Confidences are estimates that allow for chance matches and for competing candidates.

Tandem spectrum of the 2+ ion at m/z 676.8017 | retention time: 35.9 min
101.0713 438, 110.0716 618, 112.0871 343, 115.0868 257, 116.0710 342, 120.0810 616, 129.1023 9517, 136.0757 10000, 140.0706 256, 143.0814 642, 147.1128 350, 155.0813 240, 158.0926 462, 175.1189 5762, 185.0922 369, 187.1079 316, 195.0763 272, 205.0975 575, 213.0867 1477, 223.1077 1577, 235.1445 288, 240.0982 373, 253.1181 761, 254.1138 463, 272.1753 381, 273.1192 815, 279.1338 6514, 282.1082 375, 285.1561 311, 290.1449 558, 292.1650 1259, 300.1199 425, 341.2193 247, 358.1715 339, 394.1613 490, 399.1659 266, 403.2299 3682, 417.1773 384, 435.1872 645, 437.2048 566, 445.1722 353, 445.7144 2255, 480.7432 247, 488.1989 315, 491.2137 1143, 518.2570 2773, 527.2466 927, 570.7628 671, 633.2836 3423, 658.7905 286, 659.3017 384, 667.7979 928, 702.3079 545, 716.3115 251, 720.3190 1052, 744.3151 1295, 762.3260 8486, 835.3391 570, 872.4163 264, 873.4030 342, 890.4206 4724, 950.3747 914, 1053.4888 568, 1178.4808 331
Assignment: [Gln->pyro-Glu]-QTSYKEDDLDR
Conf.: 99%
Modified residues: cyclisation to pyroglutamate on the N-terminus; Elemental formula: C56H85N15O24; Explained intensity: 66%; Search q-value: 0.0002; Protein's organism: Drosophila melanogaster; Measured neutral mass: 1351.589 Da; Order not fixed by the main ion series: Q1-T2
Peak assignments: [(175.1189, "y1"), (290.1449, "y2"), (403.2299, "y3"), (518.2570, "y4"), (633.2836, "y5"), (762.3260, "y6"), (890.4206, "y7"), (445.7144, "y7++"), (1053.4888, "y8"), (527.2466, "y8++"), (570.7628, "y9++"), (213.0867, "b2"), (300.1199, "b3"), (720.3190, "b6"), (835.3391, "b7"), (950.3747, "b8"), (1178.4808, "b10"), (158.0926, "y1-NH3"), (273.1192, "y2-NH3"), (744.3151, "y6-H2O"), (872.4163, "y7-H2O"), (873.4030, "y7-NH3"), (437.2048, "y7-NH3++"), (195.0763, "b2-H2O"), (282.1082, "b3-H2O"), (445.1722, "b4-H2O"), (702.3079, "b6-H2O"), (185.0922, "a2"), (667.7979, "precursor-H2O++"), (292.1650, "int. YK"), (488.1989, "int. KEDD"), (101.0713, "immonium Q"), (112.0871, "immonium R-NH3"), (136.0757, "immonium Y")]

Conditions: Sample source (organism): Drosophila melanogaster. The proteins had been digested by trypsin. Which instrument and fragmentation? Q Exactive and HCD.